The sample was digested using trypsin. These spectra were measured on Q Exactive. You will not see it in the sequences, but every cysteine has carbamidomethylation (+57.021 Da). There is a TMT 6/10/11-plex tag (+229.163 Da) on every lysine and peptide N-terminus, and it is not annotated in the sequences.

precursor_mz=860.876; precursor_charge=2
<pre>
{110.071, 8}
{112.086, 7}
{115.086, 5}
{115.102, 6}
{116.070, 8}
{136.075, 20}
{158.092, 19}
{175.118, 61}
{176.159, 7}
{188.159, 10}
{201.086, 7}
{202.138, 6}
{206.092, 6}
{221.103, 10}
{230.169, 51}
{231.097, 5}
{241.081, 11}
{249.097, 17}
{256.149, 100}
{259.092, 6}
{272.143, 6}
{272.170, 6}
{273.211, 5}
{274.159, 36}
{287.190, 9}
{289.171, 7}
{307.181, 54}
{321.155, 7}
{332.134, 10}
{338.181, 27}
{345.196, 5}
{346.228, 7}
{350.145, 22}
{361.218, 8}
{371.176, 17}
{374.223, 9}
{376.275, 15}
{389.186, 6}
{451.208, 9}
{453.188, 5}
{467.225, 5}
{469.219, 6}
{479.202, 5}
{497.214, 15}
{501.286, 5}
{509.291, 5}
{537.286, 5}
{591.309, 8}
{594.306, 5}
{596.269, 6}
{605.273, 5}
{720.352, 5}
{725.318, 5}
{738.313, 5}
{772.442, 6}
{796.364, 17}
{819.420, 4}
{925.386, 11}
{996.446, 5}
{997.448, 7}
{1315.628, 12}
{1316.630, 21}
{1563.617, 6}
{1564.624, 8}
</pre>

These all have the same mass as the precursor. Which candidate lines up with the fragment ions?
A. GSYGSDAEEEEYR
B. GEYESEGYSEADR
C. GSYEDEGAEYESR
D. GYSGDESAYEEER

The answer is A, GSYGSDAEEEEYR.

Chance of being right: 0.99
Peak annotations: imm(R-17) 112.086 | imm(Y) 136.075 | y1-17 158.092 | y1 175.118 | intact tag 230.169 | b1 287.190 | y2-17 321.155 | y2 338.181 | a2 346.228 | b2 374.223 | y3 467.225 | a3 509.291 | b3 537.286 | b4 594.306 | y4 596.269 | b6 796.364 | y7 925.386 | b8 996.446